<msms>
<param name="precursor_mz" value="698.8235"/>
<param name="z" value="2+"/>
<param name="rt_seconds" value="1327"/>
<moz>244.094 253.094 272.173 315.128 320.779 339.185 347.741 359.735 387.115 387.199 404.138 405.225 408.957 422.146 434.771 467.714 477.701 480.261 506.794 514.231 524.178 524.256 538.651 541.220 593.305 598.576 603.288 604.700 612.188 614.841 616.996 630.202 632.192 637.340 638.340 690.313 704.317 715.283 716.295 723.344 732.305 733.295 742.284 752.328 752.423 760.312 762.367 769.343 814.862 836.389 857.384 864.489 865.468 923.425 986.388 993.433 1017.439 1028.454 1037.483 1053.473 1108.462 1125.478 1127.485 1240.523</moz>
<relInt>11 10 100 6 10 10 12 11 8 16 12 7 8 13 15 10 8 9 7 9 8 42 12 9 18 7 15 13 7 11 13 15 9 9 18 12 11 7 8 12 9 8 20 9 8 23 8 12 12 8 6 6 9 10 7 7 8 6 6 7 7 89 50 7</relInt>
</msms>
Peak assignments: 272.17 y2 +PR, 387.20 y3 +D, 524.26 y4 +H, 637.34 y5 +L, 760.31 b7, 1125.48 b10 +LHD, 387.12 b4-H2O, 630.20 b6-NH3, 993.43 b9-NH3, 1108.46 b10-NH3, 690.31 p-NH3++
Best hit: SDSDQNLLHDPR
Probability correct: 90%
Monoisotopic mass: 1395.6379 Da; Precursor error: -3.9 ppm; Explained intensity: 37%; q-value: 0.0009; Residues the ladder does not order: S1-L7, P11-R12

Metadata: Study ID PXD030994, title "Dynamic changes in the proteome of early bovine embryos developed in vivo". The sample analysed here came from Bos taurus. The peptides come from proteins digested with trypsin. Source instrument: timsTOF Pro.